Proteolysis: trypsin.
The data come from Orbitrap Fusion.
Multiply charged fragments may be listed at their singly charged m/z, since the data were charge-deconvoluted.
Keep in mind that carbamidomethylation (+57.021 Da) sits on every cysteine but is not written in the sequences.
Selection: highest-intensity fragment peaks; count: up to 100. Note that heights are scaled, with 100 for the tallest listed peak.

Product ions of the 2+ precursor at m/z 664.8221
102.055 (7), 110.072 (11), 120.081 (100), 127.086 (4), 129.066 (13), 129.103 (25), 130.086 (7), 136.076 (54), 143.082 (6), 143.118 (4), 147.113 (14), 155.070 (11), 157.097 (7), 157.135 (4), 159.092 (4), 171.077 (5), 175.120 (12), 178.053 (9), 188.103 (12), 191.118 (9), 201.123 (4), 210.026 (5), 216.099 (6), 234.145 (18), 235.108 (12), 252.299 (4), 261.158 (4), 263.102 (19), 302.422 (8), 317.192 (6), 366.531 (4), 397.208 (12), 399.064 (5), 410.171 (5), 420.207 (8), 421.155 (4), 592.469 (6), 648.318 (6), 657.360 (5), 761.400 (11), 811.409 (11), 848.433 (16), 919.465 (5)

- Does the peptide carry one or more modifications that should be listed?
  None.

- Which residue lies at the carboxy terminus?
  Lysine, K.

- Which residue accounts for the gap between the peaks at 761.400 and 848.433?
  The match is serine (S): gap 87.033, residue mass 87.032.

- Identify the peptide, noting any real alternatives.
  FDFASLVESGEK
Confidence in the match: very high

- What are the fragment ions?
  - 147.113: y1+
- 420.207: y4+
- 648.318: y6+
- 761.400: y7+
- 848.433: y8+
- 919.465: y9+
- 263.102: b2+
- 410.171: b3+
- 129.103: y1-H2O+
- 130.086: y1-NH3+
- 235.108: a2+
- 201.123: int SL
- 102.055: immonium E
- 120.081: immonium F

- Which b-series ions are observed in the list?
  b2 and b3.